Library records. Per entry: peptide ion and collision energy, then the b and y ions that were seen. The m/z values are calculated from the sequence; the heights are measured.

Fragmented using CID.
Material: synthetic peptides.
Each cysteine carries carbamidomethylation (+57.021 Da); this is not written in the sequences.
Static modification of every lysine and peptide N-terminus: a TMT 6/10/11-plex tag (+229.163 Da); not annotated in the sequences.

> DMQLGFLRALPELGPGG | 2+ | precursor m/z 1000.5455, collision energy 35
287.135, 1 <y4>
345.197, 14 <b1>
400.219, 5 <y5>
476.238, 8 <b2>
595.831, 9 <b8++>
604.296, 26 <b3>
626.314, 30 <y7>
631.350, 8 <b9++>
687.892, 19 <b10++>
717.380, 15 <b4>
736.418, 8 <b11++>
739.398, 4 <y8>
774.402, 12 <b5>
800.940, 100 <b12++>
810.436, 1 <y9>
857.482, 59 <b13++>
885.992, 72 <b14++>
921.470, 16 <b6>
934.519, 7 <b15++>
963.029, 16 <b16++>
966.537, 13 <y10>
1034.554, 10 <b7>
1079.621, 13 <y11>
1190.655, 10 <b8>
1226.689, 10 <y12>
1261.693, 9 <b9>
1283.711, 46 <y13>
1374.776, 82 <b10>
1396.795, 23 <y14>
1524.853, 10 <y15>
1600.872, 14 <b12>
1655.894, 28 <y16>
1713.956, 9 <b13>
1770.977, 19 <b14>

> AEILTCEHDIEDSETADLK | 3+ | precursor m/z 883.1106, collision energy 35
301.207, 1 <b1>
376.276, 15 <y1>
430.250, 7 <b2>
489.360, 36 <y2>
543.334, 7 <b3>
592.303, 15 <b8++>
604.387, 21 <y3>
618.811, 1 <y9++>
649.816, 100 <b9++>
656.418, 12 <b4>
675.424, 19 <y4>
706.358, 37 <b10++>
732.867, 2 <y11++>
757.466, 9 <b5>
770.879, 47 <b11++>
776.472, 28 <y5>
801.396, 12 <y12++>
828.393, 74 <b12++>
865.918, 11 <y13++>
871.909, 9 <b13++>
905.514, 10 <y6>
917.496, 5 <b6>
936.430, 30 <b14++>
945.933, 4 <y14++>
986.954, 14 <b15++>
992.546, 28 <y7>
996.457, 3 <y15++>
1022.473, 9 <b16++>
1046.539, 20 <b7>
1052.999, 3 <y16++>
1079.986, 56 <b17++>
1107.573, 20 <y8>
1109.541, 5 <y17++>
1136.528, 14 <b18++>
1174.062, 2 <y18++>
1183.598, 4 <b8>
1236.616, 30 <y9>
1298.625, 3 <b9>
1349.700, 9 <y10>
1411.709, 2 <b10>
1464.727, 6 <y11>
1601.786, 1 <y12>

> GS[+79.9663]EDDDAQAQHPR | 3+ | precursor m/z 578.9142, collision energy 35
175.119, 21 <y1>
205.119, 7 <y3++>
269.148, 3 <y4++>
272.172, 86 <y2>
287.192, 10 <b1>
304.667, 17 <y5++>
368.696, 17 <y6++>
404.215, 93 <y7++>
409.231, 62 <y3>
454.190, 17 <b2>
461.728, 52 <y8++>
519.242, 76 <y9++>
537.289, 83 <y4>
583.233, 7 <b3>
608.326, 100 <y5>
641.276, 17 <y11++>
698.260, 31 <b4>
724.776, 14 <y12++>
732.286, 79 <b11++>
736.385, 52 <y6>
780.812, 45 <b12++>
807.422, 7 <y7>
813.286, 31 <b5>
928.313, 76 <b6>
999.351, 31 <b7>
1127.409, 7 <b8>
1326.505, 10 <b10>

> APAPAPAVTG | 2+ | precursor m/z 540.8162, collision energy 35
177.087, 8 <y2>
276.155, 8 <y3>
444.245, 87 <y5>
469.297, 21 <b3>
515.282, 25 <y6>
612.335, 12 <y7>
637.387, 100 <b5>
805.477, 25 <b7>
904.545, 50 <b8>

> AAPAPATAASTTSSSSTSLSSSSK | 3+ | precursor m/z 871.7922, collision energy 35
301.207, 4 <b1>
372.244, 10 <b2>
376.276, 33 <y1>
462.764, 2 <y7++>
463.308, 45 <y2>
540.334, 34 <b4>
550.340, 38 <y3>
637.372, 57 <y4>
687.352, 2 <y12++>
708.424, 10 <b6>
724.404, 100 <y5>
737.875, 2 <y13++>
788.399, 2 <y14++>
809.472, 11 <b7>
831.915, 4 <y15++>
837.488, 42 <y6>
880.509, 35 <b8>
924.520, 29 <y7>
951.546, 26 <b9>
953.476, 2 <y18++>
988.995, 65 <y19++>
1025.568, 17 <y8>
1037.521, 1 <y20++>
1038.578, 11 <b10>
1112.600, 16 <y9>
1121.566, 1 <y22++>
1139.626, 10 <b11>
1199.632, 11 <y10>
1240.673, 10 <b12>
1286.664, 4 <y11>
1327.706, 7 <b13>
1373.696, 3 <y12>
1414.738, 7 <b14>
1474.743, 1 <y13>
1501.770, 6 <b15>
1588.802, 2 <b16>
1689.849, 1 <b17>

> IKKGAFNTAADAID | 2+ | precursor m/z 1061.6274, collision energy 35
700.512, 2 <b2>
723.974, 7 <b7++>
774.497, 7 <b8++>
810.016, 7 <b9++>
845.535, 12 <b10++>
890.504, 1 <y13++>
903.048, 100 <b11++>
937.426, 3 <y9>
938.567, 46 <b12++>
995.109, 23 <b13++>
1185.829, 1 <b5>
1332.897, 1 <b6>
1422.743, 1 <y12>

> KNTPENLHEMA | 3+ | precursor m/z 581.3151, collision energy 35
401.763, 6 <b3++>
450.289, 6 <b4++>
487.197, 6 <y4>
514.811, 9 <b5++>
571.832, 18 <b6++>
628.374, 100 <b7++>
696.904, 39 <b8++>
714.324, 6 <y6>
761.425, 21 <b9++>

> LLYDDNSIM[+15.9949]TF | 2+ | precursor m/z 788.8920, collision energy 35
267.134, 11 <y2>
343.254, 3 <b1>
414.169, 26 <y3>
456.338, 5 <b2>
527.253, 3 <y4>
614.285, 4 <y5>
619.402, 8 <b3>
728.328, 1 <y6>
734.429, 4 <b4>
843.355, 2 <y7>
849.456, 4 <b5>
958.382, 5 <y8>
963.498, 9 <b6>
1050.531, 13 <b7>
1121.446, 4 <y9>
1163.615, 100 <b8>
1234.530, 3 <y10>
1310.650, 34 <b9>